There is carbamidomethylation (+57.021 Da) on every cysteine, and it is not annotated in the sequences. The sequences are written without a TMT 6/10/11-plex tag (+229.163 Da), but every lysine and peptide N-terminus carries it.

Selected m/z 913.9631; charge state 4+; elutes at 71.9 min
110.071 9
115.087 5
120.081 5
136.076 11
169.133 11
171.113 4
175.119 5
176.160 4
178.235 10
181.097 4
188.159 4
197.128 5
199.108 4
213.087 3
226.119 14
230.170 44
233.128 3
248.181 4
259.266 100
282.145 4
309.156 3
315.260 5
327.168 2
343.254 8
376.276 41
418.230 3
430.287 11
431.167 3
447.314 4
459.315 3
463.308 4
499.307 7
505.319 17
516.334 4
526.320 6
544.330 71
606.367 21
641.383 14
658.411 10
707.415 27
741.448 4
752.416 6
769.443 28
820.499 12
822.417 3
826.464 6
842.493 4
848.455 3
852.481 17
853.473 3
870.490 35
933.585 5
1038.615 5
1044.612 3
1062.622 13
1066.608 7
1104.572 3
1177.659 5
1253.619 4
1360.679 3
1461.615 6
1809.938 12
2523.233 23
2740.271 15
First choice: ISNPQTPVPTTSEM[+15.9949]N[+0.9840]DRDFVN[+0.9840]ELLTTEK
Confidence: possible
Other contenders: ISNPQTPVPTTSEM[+15.9949]NDRDFVN[+0.9840]ELLTTEK via the M+1 peak (unlikely)
The 1 Da shift has two readings: isotope or deamidation.
Precursor neutral mass: 3651.823 Da
Matched peaks under the best match: 120.081: imm F, 169.133: internal PV-CO, 171.113: internal TP-CO, 181.097: internal TP-H2O, 197.128: internal PV, 199.108: internal TP, 226.119: internal PQ, 230.170: whole tag, 309.156: internal PQT-H2O, 315.260: a1, 327.168: internal PQT, 343.254: b1, 376.276: y1, 430.287: b2, 505.319: y2, 516.334: a3, 526.320: b3-H2O, 544.330: b3, 606.367: y3, 641.383: b4, 707.415: y4, 741.448: a5, 752.416: b5-NH3, 769.443: b5, 820.499: y5, 842.493: a6, 852.481: b6-H2O, 870.490: b6, 933.585: y6, 1038.615: a8, 1044.612: y7-H2O, 1062.622: y7, 1066.608: b8, 1177.659: y8, 1809.938: y13, 2523.233: y20-CH4SO

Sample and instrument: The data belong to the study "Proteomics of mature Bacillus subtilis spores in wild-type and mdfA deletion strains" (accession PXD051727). Species sampled: Bacillus subtilis PY79. Sample conditions: strain: PY79; material: mature spores; extract: high pH reversed-phase peptide fraction; fraction: 2. Protein digestion was performed with trypsin. Which instrument? Orbitrap Fusion.